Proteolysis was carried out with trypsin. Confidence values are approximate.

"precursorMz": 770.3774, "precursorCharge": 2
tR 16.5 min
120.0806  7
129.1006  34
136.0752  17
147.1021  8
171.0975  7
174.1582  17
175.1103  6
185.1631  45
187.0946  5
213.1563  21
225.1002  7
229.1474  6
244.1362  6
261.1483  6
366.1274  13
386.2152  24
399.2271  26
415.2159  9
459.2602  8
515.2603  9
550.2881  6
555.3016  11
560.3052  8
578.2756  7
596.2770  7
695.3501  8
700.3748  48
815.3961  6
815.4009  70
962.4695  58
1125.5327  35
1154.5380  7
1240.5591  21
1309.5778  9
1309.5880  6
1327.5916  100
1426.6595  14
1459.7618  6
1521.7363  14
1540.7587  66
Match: LVSDYFN[Deamidated]GKEPNR
Probability: 0.99
Alternative assignments: n/a
Modifications: deamidation on N7
Molecular formula: C68H102N18O23
Calculated mass: 1538.7365 Da
Mass error: +2.4 ppm
Cleavages seen: 9 of 12
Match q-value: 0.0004
Precursor neutral mass: 1538.740 Da
Residues whose order the peaks leave open: G8-K9, P11-R13
Ions assigned:
| m/z | ion |
|---|---|
| 386.2152 | y3 +PNR |
| 515.2603 | y4 +E |
| 700.3748 | y6 +GK |
| 815.4009 | y7 +N[Deamidated] |
| 962.4695 | y8 +F |
| 1125.5327 | y9 +Y |
| 1240.5591 | y10 +D |
| 1327.5916 | y11 +S |
| 1426.6595 | y12 +V |
| 415.2159 | b4 |
| 1154.5380 | b10 |
| 1309.5778 | y11-18 |
| 185.1631 | a2 |
| 366.1274 | int SDY |
| 120.0806 | F immonium |
| 136.0752 | Y immonium |